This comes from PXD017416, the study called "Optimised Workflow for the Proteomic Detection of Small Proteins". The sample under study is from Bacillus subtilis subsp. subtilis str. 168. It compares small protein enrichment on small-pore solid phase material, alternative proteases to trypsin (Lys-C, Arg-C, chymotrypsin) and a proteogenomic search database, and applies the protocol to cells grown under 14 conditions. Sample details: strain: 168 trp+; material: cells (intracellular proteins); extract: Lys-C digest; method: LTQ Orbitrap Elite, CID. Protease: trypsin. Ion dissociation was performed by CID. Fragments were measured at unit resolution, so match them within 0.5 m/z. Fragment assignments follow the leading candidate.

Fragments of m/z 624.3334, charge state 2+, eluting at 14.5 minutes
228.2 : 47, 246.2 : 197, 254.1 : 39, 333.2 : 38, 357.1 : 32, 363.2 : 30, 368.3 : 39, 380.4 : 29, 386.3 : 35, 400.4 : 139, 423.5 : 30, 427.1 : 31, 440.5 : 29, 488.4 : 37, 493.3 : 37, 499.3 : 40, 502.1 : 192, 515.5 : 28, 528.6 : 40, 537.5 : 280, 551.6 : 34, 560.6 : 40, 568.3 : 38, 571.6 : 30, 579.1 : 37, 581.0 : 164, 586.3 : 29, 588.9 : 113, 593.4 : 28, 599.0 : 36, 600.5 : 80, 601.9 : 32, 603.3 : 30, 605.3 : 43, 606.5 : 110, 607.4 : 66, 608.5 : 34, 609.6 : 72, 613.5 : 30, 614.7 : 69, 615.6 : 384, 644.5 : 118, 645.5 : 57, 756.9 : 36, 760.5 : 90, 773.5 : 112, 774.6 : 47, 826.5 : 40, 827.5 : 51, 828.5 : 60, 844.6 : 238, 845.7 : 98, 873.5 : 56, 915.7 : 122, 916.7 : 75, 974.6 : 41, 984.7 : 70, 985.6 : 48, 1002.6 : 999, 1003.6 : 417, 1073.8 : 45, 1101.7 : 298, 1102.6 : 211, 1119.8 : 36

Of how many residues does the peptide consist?
12 residues in total.

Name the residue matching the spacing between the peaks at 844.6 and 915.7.
They sit 71.1 apart, and that matches alanine (A) (residue mass 71.0).

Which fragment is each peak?
488.4,y4
644.5,y5 +R
773.5,y6 +E
844.6,y7 +A
915.7,y8 +A
537.5,y10(2+) +AS
581.0,y11(2+) +S
333.2,b4
760.5,b8
873.5,b9 +L
1101.7,b11 +EV
826.5,y7-18
827.5,y7-17
228.2,b3-18
386.3,b5-18
586.3,b7-18
246.2,b3 or y2
502.1,y9(2+) or b10(2+)
1002.6,y9 or b10
615.6,parent-18(2+)
645.5,y5 M+1
774.6,y6 M+1
845.7,y7 M+1
916.7,y8 M+1
1102.6,b11 M+1

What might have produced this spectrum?
SSASAAERLEVK
Conf.: confident
Other candidates: none close

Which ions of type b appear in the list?
b4, b8, b9 and b11.

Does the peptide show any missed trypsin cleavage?
No cut occurred after R8, so the count is 1.